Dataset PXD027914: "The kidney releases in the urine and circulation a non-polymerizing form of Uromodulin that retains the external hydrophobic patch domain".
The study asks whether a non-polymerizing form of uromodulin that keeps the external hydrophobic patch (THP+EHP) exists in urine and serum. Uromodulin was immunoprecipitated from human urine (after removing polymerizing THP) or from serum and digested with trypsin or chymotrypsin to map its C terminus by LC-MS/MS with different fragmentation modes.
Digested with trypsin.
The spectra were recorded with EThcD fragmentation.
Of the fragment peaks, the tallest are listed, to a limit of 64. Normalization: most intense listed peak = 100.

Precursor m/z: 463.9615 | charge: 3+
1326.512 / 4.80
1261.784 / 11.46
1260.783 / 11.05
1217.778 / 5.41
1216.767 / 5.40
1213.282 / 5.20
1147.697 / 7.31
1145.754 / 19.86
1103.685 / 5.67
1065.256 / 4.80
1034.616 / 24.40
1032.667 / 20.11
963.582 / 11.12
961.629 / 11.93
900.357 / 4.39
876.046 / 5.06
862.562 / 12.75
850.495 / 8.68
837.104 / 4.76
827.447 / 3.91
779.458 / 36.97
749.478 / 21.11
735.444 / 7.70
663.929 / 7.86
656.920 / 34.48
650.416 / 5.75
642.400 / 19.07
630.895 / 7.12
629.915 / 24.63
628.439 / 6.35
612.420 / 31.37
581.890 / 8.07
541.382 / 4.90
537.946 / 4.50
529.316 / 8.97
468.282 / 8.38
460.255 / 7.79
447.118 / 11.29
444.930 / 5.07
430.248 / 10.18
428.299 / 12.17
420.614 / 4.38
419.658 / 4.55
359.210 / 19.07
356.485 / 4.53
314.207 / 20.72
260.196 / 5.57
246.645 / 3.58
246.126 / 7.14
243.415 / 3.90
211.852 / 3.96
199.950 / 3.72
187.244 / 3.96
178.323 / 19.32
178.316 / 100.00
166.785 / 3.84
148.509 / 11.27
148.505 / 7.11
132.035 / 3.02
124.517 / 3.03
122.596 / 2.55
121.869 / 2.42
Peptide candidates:
- MPLAVLHALALIK (prob. 0.60)
- MPLAVIHALALIK (prob. 0.20)
- MPIAVLHALALIK (prob. 0.20)
Mass alone cannot separate the I and L versions.
Explained peaks for the leading candidate:
779.46 c7
612.42 z6
629.92 y12²⁺
1034.62 c10
749.48 z7
1032.67 z10
1145.75 z11
359.21 c3
642.40 c6
862.56 z8
428.30 z4
961.63 z9
1261.78 c12 iso1
963.58 c9
1260.78 c12
430.25 c4
529.32 c5
850.50 c8
1147.70 c11
246.13 c2
630.90 c12²⁺
628.44 y6
260.20 y2
541.38 z5